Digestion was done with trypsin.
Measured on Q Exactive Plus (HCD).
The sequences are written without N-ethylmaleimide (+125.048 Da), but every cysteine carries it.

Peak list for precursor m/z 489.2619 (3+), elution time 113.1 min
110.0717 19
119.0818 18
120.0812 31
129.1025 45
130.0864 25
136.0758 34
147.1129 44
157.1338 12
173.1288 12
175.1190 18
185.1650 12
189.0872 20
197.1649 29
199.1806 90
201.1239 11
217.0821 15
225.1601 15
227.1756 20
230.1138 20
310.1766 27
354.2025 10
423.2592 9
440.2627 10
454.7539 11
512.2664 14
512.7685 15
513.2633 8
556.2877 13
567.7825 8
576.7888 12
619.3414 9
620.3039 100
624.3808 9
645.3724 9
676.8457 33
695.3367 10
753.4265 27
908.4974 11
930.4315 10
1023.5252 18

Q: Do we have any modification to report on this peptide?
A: No modification to report.

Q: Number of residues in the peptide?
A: 12 residues.

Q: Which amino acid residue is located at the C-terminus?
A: K, lysine.

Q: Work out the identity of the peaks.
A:
- y10++, 620.30
- a2, 199.18
- y1-H2O, 129.10
- y1, 147.11
- Y immonium, 136.08
- y11++, 676.85
- y2, 310.18
- y1-NH3, 130.09
- b2, 227.18
- int(SE-CO), 189.09
- y8, 1023.53
- int(SE), 217.08
- y8++ isotope, 512.77
- y8++, 512.27
- int(LS-CO), 173.13
- y9++, 576.79
- y7, 908.50
- int(LS), 201.12
- y7++, 454.75
- y3, 423.26
- y9-H2O++, 567.78

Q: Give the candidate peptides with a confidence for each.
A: LLSEDGNKWLYK
Confidence: 0.99

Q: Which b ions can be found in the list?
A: b2.

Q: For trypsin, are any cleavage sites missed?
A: 1 altogether: after K8.

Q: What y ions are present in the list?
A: y1, y2, y3, y7, y8, y9, y10 and y11.

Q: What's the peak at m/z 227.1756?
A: The signal at m/z 227.1756 is annotated b2: the first 2 residues (LL), charge 1+.